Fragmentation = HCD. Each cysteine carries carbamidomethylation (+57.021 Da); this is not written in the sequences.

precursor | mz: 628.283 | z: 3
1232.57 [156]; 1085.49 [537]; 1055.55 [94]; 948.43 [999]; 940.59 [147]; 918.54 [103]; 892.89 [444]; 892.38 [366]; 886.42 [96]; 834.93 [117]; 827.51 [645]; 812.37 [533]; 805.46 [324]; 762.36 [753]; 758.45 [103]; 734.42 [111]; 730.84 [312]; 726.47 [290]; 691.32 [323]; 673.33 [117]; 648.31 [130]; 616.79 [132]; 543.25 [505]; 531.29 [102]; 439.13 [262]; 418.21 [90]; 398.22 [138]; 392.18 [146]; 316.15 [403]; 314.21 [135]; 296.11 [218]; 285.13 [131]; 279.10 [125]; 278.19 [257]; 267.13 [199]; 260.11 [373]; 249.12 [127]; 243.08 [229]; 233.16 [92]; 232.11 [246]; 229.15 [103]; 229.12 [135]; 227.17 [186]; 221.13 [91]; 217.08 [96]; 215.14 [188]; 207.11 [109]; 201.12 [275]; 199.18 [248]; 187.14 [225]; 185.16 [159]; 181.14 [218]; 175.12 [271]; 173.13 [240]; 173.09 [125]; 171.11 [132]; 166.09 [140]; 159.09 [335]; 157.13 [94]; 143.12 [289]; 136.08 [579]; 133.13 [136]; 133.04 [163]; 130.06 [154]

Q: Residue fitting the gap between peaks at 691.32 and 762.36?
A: Subtraction gives 71.04, which matches the residue mass of alanine (A) (71.04).

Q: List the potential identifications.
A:
#1 VCYDLFHWACLNER (confidence 0.99)

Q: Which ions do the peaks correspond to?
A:
ion	m/z
Imm-C(cam)	133.04
Imm-Y	136.08
Imm-W	159.09
y1	175.12
internal DL-CO	201.12
internal DL	229.12
a2	232.11
b2	260.11
internal YD	279.10
internal FH	285.13
internal YDL	392.18
internal LFH	398.22
y3	418.21
internal CYD	439.13
y4	531.29
y8++	543.25
y9++	616.79
y10++	673.33
y5	691.32
y11++	730.84
y6	762.36
y12++	812.37
y13++	892.38
y13++ iso1	892.89
y7	948.43
y8	1085.49
y9	1232.57

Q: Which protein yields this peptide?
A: Zinc finger protein-like 1 (ZFPL1, O95159), residues 69 to 82.